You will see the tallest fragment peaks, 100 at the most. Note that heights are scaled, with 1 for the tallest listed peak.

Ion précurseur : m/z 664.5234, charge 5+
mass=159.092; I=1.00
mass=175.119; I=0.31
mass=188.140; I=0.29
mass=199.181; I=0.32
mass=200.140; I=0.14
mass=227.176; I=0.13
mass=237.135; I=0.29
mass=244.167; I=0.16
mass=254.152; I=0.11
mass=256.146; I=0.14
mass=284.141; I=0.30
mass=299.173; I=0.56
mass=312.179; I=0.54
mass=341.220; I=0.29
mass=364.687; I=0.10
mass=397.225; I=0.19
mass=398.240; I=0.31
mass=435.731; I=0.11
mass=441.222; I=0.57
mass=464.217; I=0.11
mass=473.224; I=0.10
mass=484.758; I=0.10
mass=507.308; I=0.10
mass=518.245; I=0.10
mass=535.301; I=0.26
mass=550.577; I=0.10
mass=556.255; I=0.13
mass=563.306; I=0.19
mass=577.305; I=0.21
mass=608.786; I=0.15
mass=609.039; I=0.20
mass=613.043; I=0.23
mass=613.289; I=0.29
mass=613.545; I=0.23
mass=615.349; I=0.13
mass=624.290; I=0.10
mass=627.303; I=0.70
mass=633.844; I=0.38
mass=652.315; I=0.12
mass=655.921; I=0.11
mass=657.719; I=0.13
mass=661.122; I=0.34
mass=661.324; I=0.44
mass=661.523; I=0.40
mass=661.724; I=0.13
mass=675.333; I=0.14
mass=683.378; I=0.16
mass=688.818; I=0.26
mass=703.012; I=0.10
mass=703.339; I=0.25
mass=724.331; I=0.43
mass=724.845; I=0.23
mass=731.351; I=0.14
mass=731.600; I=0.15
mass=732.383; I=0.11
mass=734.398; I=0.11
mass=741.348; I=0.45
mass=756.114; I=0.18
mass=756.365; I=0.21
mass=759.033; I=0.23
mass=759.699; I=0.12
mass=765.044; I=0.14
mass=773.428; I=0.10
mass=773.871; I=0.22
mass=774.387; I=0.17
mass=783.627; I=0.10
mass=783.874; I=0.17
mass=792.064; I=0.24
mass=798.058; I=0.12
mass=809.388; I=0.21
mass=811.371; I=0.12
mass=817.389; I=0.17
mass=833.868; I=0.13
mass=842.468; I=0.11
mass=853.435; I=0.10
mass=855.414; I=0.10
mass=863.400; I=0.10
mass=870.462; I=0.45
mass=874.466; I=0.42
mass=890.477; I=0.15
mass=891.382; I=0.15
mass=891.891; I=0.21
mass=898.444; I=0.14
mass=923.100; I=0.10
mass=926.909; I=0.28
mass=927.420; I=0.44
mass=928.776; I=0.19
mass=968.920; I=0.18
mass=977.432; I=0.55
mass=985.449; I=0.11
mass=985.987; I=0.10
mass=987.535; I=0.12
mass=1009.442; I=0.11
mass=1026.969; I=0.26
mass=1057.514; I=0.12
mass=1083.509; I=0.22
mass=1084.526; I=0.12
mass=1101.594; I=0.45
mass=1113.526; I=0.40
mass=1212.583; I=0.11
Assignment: [Carbamidomethyl]-IQVHPTHPWLVTADDSDHVSVWNWEHR
Match probability: 70%
Matched peaks:
159.092 → immonium W
627.303 → y4
441.222 → y3
299.173 → b2
977.432 → y16(2+)
312.179 → y2
870.462 → b7
741.348 → y5
661.324 → p-17(5+) 13C
927.420 → y6
724.331 → y11-17(2+)
1113.526 → y8
661.523 → p-17(5+) 13C2
633.844 → b10(2+)
661.122 → p-17(5+)
398.240 → b3
175.119 → y1
284.141 → internal PW
237.135 → internal VH
926.909 → y15(2+)
1026.969 → y17(2+)
535.301 → b4
1083.509 → y18(2+)
891.891 → y14(2+) 13C
577.305 → b9(2+)
928.776 → y23(3+)
397.225 → internal PWL
968.920 → y16-17(2+)
683.378 → b11(2+)
891.382 → y14(2+)
675.333 → y10(2+)
256.146 → internal PW-28
765.044 → b20(3+)
556.255 → y13(3+)
661.724 → p-17(5+) 13C3
833.868 → y13(2+)
798.058 → b21(3+)
732.383 → internal PTHPWL
435.731 → b7(2+)
1212.583 → y9
464.217 → y6(2+)
842.468 → a7
853.435 → b7-17
703.012 → b18(3+)
507.308 → a4

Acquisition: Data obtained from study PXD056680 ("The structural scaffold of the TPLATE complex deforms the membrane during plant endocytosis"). The sample analysed here came from Arabidopsis thaliana. The study determines the structure and flexibility of the plant TPLATE endocytic complex by integrative structural approaches including crosslinking mass spectrometry. Purified TPLATE complex crosslinked with DSSO in solution, reduced, alkylated, Trypsin/LysC digested; nanoLC on 50 cm μPAC C18 column, Orbitrap Fusion Lumos data-dependent acquisition with stepped HCD. The sample was digested using trypsin.